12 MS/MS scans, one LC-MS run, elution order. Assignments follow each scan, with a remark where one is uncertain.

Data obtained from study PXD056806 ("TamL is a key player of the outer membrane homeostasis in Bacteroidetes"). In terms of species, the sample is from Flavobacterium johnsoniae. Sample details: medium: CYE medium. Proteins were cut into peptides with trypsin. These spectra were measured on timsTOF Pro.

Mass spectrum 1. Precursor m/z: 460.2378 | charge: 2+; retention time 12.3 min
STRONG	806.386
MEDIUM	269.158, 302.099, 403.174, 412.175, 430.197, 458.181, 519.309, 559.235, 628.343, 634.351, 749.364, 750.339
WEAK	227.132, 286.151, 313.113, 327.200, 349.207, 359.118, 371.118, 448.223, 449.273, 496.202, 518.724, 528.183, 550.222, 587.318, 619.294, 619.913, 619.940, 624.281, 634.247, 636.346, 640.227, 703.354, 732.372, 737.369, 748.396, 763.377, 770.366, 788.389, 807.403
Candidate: LGDSSEIAK
Estimated confidence: 90%
Next best: none in contention
Peaks accounted for: y6 (634.35), y7 (749.36), y8-H2O (788.39), y8 (806.39)

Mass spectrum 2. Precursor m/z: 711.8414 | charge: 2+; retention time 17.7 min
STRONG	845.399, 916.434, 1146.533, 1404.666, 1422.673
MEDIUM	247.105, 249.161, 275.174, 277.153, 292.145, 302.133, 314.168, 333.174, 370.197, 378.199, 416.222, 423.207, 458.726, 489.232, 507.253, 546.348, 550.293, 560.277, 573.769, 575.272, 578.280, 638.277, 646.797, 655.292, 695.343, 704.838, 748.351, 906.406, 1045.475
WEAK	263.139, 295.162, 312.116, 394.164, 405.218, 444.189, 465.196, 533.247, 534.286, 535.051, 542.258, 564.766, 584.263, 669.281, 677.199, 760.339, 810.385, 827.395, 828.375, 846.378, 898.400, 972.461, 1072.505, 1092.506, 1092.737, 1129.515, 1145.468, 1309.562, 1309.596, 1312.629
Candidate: IYTEAPSQEAADK
Estimated confidence: 99%
Next best: none in contention
Peaks accounted for: a2 (249.16), b2 (277.15), internal-TEA (302.13), y3 (333.17), b3 (378.20), y8(2+) (423.21), y9(2+) (458.73), internal-YTEA (465.20), b4-H2O (489.23), b4 (507.25), y5 (533.25), b5-H2O (560.28), y11-H2O(2+) (564.77), y11(2+) (573.77), b5 (578.28), internal-PSQEAA (584.26), y12-NH3(2+) (646.80), y12(2+) (655.29), y7 (748.35), y8-H2O (827.40), y8-NH3 (828.38), y8 (845.40), y9 (916.43), y10 (1045.48), b10-H2O (1072.51), y11-NH3 (1129.52), y11 (1146.53), y12 (1309.60), p (1422.67)

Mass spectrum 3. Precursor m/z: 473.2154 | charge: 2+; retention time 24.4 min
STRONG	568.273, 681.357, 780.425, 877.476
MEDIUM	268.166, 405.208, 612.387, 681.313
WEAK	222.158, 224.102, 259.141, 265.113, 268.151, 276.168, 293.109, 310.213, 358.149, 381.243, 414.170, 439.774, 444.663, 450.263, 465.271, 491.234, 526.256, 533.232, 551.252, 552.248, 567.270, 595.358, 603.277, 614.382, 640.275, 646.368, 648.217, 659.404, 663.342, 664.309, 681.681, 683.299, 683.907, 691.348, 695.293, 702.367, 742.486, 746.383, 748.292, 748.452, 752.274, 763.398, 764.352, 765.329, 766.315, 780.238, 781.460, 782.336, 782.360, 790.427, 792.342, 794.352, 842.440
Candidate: YTNNFMR
Estimated confidence: 90%
Next best: none in contention
Peaks accounted for: y4 (567.27), b5 (640.28), y5 (681.31), y6-H2O (764.35), y6-NH3 (765.33), y6 (782.36)

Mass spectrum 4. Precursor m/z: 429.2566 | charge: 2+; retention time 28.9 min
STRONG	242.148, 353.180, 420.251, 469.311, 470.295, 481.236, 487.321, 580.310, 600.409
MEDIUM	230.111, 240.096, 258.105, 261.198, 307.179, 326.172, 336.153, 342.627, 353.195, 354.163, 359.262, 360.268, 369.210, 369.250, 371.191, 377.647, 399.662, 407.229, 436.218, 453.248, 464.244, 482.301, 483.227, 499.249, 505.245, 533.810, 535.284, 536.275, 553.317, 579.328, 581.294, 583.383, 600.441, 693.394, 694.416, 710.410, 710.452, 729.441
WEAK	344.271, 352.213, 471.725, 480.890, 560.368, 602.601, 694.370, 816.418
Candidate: QEIQVLK
Estimated confidence: 90%
Next best: none in contention
Peaks accounted for: a2 (230.11), b2-H2O (240.10), internal-IQ (242.15), b2 (258.11), b3-H2O (353.18), b3-NH3 (354.16), y3 (359.26), b3 (371.19), p-H2O(2+) (420.25), y4-H2O (469.31), y4-NH3 (470.30), b4-H2O (481.24), y4 (487.32), b4 (499.25), b5-H2O (580.31), b5-NH3 (581.29), y5-NH3 (583.38), y5 (600.41), b6-H2O (693.39), b6-NH3 (694.37), y6 (729.44)

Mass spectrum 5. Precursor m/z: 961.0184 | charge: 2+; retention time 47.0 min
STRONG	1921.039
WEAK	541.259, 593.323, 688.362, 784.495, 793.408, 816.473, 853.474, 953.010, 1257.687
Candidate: KSLTYAAQELKGDELVR
Estimated confidence: 90%
Next best: none in contention
Peaks accounted for: b5 (593.32), y6 (688.36), y7 (816.47), y15(2+) (853.47), y11 (1257.69), p (1921.04)

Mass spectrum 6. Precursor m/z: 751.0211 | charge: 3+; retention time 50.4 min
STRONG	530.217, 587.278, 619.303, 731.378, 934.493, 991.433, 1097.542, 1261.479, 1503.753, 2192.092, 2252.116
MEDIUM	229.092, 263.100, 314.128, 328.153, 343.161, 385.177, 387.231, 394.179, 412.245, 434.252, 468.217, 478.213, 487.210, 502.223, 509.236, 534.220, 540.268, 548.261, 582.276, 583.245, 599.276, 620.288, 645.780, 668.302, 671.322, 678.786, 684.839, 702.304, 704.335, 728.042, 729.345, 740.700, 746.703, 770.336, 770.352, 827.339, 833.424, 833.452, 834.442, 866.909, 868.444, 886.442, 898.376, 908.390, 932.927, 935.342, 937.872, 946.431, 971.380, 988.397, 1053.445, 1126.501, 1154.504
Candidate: NNVSSTTTEGYYTTLADAQSK
Estimated confidence: 90%
Next best: none in contention
Peaks accounted for: b2 (229.09), b5 (502.22), y10-H2O(2+) (540.27), y5 (548.26), y6 (619.30), y8 (833.42), y16-NH3(2+) (866.91), y9 (934.49), b10 (991.43), y10 (1097.54), a11 (1126.50), b11 (1154.50)

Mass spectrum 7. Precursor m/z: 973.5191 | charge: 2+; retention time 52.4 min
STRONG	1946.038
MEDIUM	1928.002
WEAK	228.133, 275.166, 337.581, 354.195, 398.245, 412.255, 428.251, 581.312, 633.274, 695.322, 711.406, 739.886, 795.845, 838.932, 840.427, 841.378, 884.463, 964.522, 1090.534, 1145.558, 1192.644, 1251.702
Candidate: VGIGAIENQQLKDYAAQK
Estimated confidence: 90%
Next best: none in contention
Peaks accounted for: y2 (275.17), b5 (398.25), y15(2+) (838.93), p-H2O(2+) (964.52), y10 (1192.64), b12 (1251.70), p (1946.04)

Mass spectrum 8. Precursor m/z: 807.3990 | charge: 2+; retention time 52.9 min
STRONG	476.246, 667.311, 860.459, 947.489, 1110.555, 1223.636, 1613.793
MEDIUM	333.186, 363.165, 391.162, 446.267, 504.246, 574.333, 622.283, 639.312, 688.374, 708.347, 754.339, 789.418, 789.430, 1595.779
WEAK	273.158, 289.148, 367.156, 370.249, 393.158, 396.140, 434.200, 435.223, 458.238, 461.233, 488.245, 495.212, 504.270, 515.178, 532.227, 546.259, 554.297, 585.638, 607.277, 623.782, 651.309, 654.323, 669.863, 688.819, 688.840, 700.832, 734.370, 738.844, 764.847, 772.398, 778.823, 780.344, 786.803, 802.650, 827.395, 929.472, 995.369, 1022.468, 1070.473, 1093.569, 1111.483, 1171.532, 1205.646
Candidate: FGGEIYSATNQLGTR
Estimated confidence: 99%
Next best: none in contention
Peaks accounted for: y3 (333.19), a4 (363.17), b4 (391.16), internal-IYSA (435.22), y4 (446.27), b5 (504.25), y5 (574.33), a6 (639.31), b6 (667.31), y6 (688.37), b7 (754.34), y7-NH3 (772.40), y7 (789.42), y8 (860.46), y9-H2O (929.47), y9 (947.49), b10-H2O (1022.47), y10 (1110.56), y11 (1223.64), p (1613.79)

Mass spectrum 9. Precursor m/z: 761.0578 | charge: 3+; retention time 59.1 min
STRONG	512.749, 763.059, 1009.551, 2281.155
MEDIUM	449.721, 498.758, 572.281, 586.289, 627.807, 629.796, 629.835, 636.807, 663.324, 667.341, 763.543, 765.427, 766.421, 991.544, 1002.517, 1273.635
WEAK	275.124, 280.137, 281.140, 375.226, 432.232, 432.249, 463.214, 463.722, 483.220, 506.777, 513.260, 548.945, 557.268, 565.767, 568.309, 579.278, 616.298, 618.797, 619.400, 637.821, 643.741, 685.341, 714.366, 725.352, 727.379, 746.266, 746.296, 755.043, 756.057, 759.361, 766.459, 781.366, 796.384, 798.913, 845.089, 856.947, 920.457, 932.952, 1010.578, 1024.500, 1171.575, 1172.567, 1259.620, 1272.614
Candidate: AAHHHIEEVFTPFPVHGLDK
Estimated confidence: 99%
Next best: none in contention
Peaks accounted for: b3 (280.14), y3 (375.23), y4 (432.25), b8(2+) (463.21), internal-AHHH (483.22), b9(2+) (512.75), b10(2+) (586.29), b11-H2O(2+) (627.81), b11(2+) (636.81), b6 (667.34), b12(2+) (685.34), p-H2O(3+) (755.04), y7 (765.43), b7 (796.38), y14-H2O(2+) (798.91), b15(2+) (856.95), y9-H2O (991.54), y9 (1009.55), b9 (1024.50), b10 (1171.58), b11 (1272.61), p (2281.16)

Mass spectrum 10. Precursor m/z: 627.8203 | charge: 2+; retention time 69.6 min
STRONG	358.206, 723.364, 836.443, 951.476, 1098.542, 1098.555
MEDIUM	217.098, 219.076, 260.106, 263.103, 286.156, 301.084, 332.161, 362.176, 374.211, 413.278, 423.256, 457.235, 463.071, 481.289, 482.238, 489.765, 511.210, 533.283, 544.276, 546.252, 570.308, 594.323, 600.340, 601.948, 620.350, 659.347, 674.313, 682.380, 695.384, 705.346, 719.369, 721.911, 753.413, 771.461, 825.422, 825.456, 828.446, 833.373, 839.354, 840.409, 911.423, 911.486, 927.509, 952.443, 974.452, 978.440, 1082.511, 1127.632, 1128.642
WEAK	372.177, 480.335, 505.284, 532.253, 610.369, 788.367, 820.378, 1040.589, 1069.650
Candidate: GVFDLENGYLK
Estimated confidence: 99%
Next best: none in contention
Peaks accounted for: internal-FD (263.10), b3-H2O (286.16), y3 (423.26), y5 (594.32), y6-H2O (705.35), y6 (723.36), y7 (836.44), y8 (951.48), y9 (1098.54)

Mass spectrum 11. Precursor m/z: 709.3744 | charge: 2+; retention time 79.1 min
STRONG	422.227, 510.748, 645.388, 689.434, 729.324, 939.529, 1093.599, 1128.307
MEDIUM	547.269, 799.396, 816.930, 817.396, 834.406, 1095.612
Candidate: (-17.03)-QNVPGFFGVGTALK
Estimated confidence: 60%
Next best: none in contention
Peaks accounted for: y7 (645.39), y9 (939.53), y11 (1093.60)

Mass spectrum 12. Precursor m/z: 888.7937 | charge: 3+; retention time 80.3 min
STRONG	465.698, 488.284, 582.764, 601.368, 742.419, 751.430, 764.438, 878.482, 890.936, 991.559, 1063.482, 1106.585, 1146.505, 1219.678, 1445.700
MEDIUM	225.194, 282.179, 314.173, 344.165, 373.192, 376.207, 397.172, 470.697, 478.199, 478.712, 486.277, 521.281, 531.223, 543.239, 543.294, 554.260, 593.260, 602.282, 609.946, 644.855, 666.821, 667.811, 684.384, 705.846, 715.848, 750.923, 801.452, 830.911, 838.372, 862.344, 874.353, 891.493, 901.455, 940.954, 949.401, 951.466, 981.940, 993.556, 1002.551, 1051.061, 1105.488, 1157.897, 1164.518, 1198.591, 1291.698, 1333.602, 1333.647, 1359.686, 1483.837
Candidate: IADNSAAM(+15.99)TTATPAIIDINYILAER
Estimated confidence: 90%
Next best: none in contention
Peaks accounted for: internal-LAE (314.17), b4-NH3 (397.17), y4 (488.28), b6-H2O (554.26), y5 (601.37), y13-NH3(2+) (742.42), y13(2+) (750.92), y6 (764.44), y14(2+) (801.45), b9-NH3 (874.35), y7 (878.48), y8 (991.56), b11 (1063.48), y9 (1106.59), b12-H2O (1146.51), b12 (1164.52), y10 (1219.68), b15 (1445.70), y13-NH3 (1483.84)